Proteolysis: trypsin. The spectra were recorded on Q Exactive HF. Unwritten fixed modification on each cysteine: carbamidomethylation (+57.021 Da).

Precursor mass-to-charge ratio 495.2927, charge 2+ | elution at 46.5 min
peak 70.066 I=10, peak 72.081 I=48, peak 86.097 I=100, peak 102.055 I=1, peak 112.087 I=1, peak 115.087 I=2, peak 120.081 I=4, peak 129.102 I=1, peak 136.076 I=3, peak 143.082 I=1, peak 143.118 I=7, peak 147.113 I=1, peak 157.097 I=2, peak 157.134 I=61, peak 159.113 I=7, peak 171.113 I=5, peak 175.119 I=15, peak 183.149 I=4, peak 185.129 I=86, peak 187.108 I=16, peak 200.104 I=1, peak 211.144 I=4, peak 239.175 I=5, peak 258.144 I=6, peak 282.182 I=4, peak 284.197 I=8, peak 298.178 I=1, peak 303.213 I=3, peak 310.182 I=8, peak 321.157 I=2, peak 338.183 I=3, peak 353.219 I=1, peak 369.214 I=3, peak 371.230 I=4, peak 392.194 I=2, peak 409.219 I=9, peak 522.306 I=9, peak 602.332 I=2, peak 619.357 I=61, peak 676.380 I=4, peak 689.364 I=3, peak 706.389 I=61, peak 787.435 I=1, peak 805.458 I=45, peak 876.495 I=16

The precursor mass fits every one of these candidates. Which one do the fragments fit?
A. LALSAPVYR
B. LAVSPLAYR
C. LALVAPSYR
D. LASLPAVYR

LAVSPLAYR, choice B. b and y ions matched: 5 for A, 12 for B, 5 for C and 5 for D.

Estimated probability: 0.99
Peaks accounted for:
175.119,y1
338.183,y2
409.219,y3
522.306,y4
619.357,y5
310.182,y5^2
706.389,y6
805.458,y7
876.495,y8
185.129,b2
284.197,b3
371.230,b4
321.157,y2-17
392.194,y3-17
602.332,y5-17
689.364,y6-17
353.219,b4-18
157.134,a2
143.118,internal AV-28
159.113,internal VS-28
171.113,internal AV
183.149,internal PL-28
187.108,internal VS
211.144,internal PL
258.144,internal AVS
282.182,internal PLA
298.178,internal SPL
369.214,internal SPLA
70.066,imm. P
72.081,imm. V
86.097,imm. L/I
112.087,imm. R-17
136.076,imm. Y